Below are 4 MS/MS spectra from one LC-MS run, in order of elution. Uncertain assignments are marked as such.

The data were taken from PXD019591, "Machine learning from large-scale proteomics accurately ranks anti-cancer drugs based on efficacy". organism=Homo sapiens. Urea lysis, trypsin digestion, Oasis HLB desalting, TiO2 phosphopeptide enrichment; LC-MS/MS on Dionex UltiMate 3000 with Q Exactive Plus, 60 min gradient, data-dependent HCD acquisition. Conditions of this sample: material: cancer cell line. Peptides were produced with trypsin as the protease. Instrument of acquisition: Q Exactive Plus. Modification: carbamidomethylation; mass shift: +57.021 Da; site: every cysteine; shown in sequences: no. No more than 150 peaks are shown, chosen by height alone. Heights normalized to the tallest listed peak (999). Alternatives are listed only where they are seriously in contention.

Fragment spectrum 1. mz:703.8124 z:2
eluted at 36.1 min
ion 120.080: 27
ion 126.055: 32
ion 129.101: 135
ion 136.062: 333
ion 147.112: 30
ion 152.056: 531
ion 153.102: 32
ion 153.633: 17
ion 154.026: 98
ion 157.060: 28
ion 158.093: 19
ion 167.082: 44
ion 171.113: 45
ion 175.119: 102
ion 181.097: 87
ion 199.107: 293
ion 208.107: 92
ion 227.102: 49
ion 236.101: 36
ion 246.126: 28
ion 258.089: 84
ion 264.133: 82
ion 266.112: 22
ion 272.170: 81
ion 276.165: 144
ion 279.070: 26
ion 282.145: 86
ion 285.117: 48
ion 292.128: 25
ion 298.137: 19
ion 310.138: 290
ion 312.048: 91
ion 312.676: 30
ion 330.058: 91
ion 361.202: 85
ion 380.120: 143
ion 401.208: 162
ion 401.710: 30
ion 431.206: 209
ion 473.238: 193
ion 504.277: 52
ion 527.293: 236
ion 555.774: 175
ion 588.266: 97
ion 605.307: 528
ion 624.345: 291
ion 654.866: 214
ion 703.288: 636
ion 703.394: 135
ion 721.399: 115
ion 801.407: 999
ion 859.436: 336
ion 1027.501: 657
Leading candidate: TPT(ph)PEPAEVETR
Estimated confidence: 0.95
Elemental formula: C56H92N15O25P
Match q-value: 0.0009
Species: Homo sapiens
Peaks accounted for: 158.093 y1-NH3, 171.113 a2, 175.119 y1, 181.097 b2-H2O, 199.107 b2, 276.165 y2, 282.145 b3-H3PO4, 298.137 EPA internal, 380.120 b3, 401.208 y7(2+), 401.710 y7(2+) isotope, 504.277 y4, 555.774 y10-H3PO4(2+), 801.407 y7, 1027.501 y9

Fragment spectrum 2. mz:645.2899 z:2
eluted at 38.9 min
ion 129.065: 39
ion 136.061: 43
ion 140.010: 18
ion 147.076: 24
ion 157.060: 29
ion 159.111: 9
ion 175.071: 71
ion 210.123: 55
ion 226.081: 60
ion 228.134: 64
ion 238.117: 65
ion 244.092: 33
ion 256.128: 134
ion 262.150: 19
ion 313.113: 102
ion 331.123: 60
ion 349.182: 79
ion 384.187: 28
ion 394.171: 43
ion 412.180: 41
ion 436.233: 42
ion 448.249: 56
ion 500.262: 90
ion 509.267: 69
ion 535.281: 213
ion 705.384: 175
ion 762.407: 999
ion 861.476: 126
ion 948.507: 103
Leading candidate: SSS(ph)SVGGLSVSSR
Estimated confidence: 0.90
Elemental formula: C47H85N16O24P
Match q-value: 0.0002
Species: Homo sapiens
Peaks accounted for: 147.076 a2, 157.060 b2-H2O, 175.071 b2, 228.134 GGL internal, 244.092 b3-H3PO4, 262.150 y2, 331.123 b4-H3PO4, 349.182 y3, 448.249 y4, 509.267 y11-H3PO4(2+), 535.281 y5, 705.384 y7, 762.407 y8, 861.476 y9, 948.507 y10

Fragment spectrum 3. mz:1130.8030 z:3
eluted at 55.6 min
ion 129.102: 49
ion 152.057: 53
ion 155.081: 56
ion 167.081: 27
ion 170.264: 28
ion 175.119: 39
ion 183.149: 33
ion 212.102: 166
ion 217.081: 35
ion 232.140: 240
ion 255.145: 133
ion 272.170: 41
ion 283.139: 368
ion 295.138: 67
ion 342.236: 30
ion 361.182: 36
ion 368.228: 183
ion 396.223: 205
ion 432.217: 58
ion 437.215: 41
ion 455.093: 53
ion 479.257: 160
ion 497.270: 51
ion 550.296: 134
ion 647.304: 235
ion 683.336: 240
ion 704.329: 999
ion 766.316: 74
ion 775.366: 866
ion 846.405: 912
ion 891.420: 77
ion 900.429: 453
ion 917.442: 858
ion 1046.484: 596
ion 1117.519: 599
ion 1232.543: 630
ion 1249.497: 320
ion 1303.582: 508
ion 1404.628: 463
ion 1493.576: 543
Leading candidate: DEPS(ph)QACAEHEWAPGGALTADAEAAAGSQAEGR
Estimated confidence: 0.90
Elemental formula: C135H205N42O57PS
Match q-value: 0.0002
Species: Homo sapiens
Peaks accounted for: 155.081 PG internal, 175.119 y1, 212.102 PGG internal, 217.081 a2, 232.140 y2, 283.139 APGG internal, 361.182 y3, 396.223 PGGAL internal, 432.217 y4, 497.270 PGGALT internal, 647.304 y6, 704.329 y7, 775.366 y8, 846.405 y9, 891.420 y20-H2O(2+), 900.429 y20(2+), 917.442 y10, 1046.484 y11, 1117.519 y12, 1232.543 y13, 1303.582 y14, 1404.628 y15, 1493.576 b13-H3PO4

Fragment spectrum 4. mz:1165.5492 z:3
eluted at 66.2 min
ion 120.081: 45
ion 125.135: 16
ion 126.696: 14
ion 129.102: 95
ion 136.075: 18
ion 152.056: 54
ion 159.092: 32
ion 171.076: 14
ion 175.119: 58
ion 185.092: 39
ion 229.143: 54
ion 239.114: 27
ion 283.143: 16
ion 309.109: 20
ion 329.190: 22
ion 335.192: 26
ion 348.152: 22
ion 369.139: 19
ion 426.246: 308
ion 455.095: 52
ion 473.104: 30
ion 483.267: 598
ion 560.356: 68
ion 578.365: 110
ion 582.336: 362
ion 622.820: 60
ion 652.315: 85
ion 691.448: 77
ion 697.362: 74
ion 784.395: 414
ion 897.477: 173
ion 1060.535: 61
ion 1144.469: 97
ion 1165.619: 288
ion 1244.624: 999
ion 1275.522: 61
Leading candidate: ILHTLLAS(ph)GEDALDFTQESEPSYISDVGPPGR
Estimated confidence: 0.40
Other possibilities: ILHTLLASGEDALDFTQES(ph)EPSYISDVGPPGR (0.35); ILHTLLASGEDALDFT(ph)QESEPSYISDVGPPGR (0.10)
Species: Homo sapiens
Peaks accounted for, assuming the first: 120.081 imm. F, 136.075 imm. Y, 175.119 y1, 185.092 PS internal, 239.114 HT internal, 329.190 y3, 348.152 PSY internal, 426.246 y4, 483.267 y5, 560.356 b5-H2O, 578.365 b5, 582.336 y6, 622.820 y12(2+), 691.448 b6, 697.362 y7, 784.395 y8, 897.477 y9, 1060.535 y10, 1244.624 y12